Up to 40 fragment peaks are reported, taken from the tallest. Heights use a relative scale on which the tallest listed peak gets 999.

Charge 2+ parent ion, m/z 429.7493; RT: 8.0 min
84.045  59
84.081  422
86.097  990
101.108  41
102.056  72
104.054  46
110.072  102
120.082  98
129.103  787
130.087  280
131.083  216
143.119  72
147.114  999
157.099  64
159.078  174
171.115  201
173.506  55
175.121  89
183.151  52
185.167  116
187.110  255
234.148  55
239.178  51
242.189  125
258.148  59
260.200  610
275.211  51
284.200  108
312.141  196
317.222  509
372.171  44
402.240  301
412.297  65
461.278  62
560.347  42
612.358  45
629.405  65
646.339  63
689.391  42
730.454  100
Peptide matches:
  LVAYHQK - low, 45%
Observed mass: 857.484 Da
Peak annotations: Imm-Q-NH3 at 84.045; Imm-K-NH3 at 84.081; Imm-L/I at 86.097; Imm-K at 101.108; Imm-H at 110.072; y1-H2O at 129.103; y1-NH3 at 130.087; y1 at 147.114; a2 at 185.167; y2-NH3 at 258.148; b3 at 284.200; y5 at 646.339

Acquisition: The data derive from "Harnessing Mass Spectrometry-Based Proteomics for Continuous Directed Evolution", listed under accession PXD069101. The sample material stems from Saccharomyces cerevisiae. Experimental condition: method: nano C18 LC, Orbitrap Fusion DDA, label-free. Digestion enzyme: trypsin. The peptide ions were fragmented by HCD.